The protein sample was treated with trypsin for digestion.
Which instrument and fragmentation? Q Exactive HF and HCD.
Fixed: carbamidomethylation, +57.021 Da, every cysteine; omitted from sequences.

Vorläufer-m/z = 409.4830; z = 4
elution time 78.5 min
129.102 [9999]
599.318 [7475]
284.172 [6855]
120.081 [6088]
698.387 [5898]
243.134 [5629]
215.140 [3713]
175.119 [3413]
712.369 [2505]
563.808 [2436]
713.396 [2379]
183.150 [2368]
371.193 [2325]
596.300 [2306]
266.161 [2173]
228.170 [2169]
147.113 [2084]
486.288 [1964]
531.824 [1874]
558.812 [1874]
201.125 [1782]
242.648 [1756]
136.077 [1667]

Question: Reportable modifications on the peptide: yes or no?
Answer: The answer is no.

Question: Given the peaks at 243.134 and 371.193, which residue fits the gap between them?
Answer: A gap of 128.059 fits glutamine (Q), residue mass 128.059.

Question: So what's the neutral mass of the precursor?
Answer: A neutral mass of 1633.903 Da follows from (m/z − 1.00728) × 4.

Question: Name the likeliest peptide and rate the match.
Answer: IEQVKEPIVDSLHK, high

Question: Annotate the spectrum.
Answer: y1-H2O = 129.102, y1 = 147.113, int. SL = 201.125, a2 = 215.140, int. VK = 228.170, y4(2+) = 242.648, b2 = 243.134, y2-H2O = 266.161, y2 = 284.172, b3 = 371.193, y5 = 599.318, y6 = 698.387

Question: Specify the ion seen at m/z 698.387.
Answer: The peak at m/z 698.387 comes from y6, that is, the last 6 residues (VDSLHK), charge 1+.

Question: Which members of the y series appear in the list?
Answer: y1, y2, y4, y5 and y6.